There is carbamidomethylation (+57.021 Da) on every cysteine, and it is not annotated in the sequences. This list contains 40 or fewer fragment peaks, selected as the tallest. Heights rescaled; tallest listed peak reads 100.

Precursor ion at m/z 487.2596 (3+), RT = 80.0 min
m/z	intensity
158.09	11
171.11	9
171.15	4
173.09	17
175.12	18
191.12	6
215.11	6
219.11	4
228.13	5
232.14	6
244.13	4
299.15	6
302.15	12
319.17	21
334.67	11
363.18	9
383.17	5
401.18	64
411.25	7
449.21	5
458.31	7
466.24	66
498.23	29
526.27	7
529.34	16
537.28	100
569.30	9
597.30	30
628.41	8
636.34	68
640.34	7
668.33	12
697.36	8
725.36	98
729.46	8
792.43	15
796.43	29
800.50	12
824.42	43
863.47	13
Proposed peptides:
#1 REDPVAGVVAFSGR (99%)
Modifications: none; Backbone bonds with an ion: 11 of 13; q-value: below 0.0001; Protein match: Phospholipase/carboxylesterase family protein (SPO2126, Q5LRK1); Neutral mass: 1458.757 Da; Residues the ladder does not order: R1-D3
Matched peaks:
y1-17: 158.09
int. VA: 171.11
y1: 175.12
int. AF-28: 191.12
y2-17: 215.11
int. AF: 219.11
int. VAG: 228.13
y2: 232.14
b5^2+: 299.15
y3-17: 302.15
y3: 319.17
b6^2+: 334.67
b7^2+: 363.18
b3-18: 383.17
b3: 401.18
y4-17: 449.21
y4: 466.24
b4: 498.23
y5: 537.28
a5: 569.30
b5: 597.30
y6: 636.34
a6: 640.34
b6: 668.33
a7: 697.36
b7: 725.36
y8: 792.43
a8: 796.43
b8: 824.42
y9: 863.47
Looks chimeric with: TAATVAGLLR [z=2] - b2 173.09, b3 244.13, y4 458.31, y5 529.34, y6 628.41, y7 729.46, y8 800.50

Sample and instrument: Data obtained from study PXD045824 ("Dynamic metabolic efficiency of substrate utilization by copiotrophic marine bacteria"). The study covers Alteromonas macleodii and Ruegeria pomeroyi DSS-3. Experimental condition: strain: DSS-3; material: cells; medium: acetate. The digestion used trypsin. Mass spectrometer used: Orbitrap Fusion.